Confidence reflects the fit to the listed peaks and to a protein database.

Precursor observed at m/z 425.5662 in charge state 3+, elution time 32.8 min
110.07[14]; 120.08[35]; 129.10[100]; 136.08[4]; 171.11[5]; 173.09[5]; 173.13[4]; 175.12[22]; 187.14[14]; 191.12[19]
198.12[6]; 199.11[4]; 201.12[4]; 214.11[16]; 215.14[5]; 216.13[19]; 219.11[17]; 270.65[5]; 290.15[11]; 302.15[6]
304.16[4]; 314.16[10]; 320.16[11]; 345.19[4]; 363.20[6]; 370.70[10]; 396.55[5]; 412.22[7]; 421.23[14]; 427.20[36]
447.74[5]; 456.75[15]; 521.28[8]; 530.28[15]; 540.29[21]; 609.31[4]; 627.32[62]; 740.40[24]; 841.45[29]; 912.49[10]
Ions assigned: 175.12 (y1 +R), 290.15 (y2 +D), 427.20 (y3 +H), 214.11 (y3^2), 540.29 (y4 +L), 270.65 (y4^2), 627.32 (y5 +S), 314.16 (y5^2), 740.40 (y6 +L), 370.70 (y6^2), 841.45 (y7 +T), 421.23 (y7^2), 912.49 (y8 +A), 456.75 (y8^2), 530.28 (y9^2 +F), 396.55 (y10^3 +K), 216.13 (b2 +SK), 363.20 (b3 +F), 609.31 (y5-H2O), 412.22 (y7-H2O^2), 447.74 (y8-H2O^2), 521.28 (y9-H2O^2), 198.12 (b2-H2O), 199.11 (b2-NH3), 345.19 (b3-H2O), 173.09 (internal AT), 173.13 (internal LS-CO), 187.14 (internal TL-CO), 191.12 (internal FA-CO), 201.12 (internal LS), 215.14 (internal TL), 219.11 (internal FA), 320.16 (internal FAT), 110.07 (imm. H), 120.08 (imm. F)
First choice: SKFATLSLHDR
Estimated probability: 0.99
Formula: C56H91N17O17; Measured neutral mass: 1273.677 Da; Order not fixed by the main ion series: none

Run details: The sample derives from Homo sapiens. The data were collected using HCD fragmentation.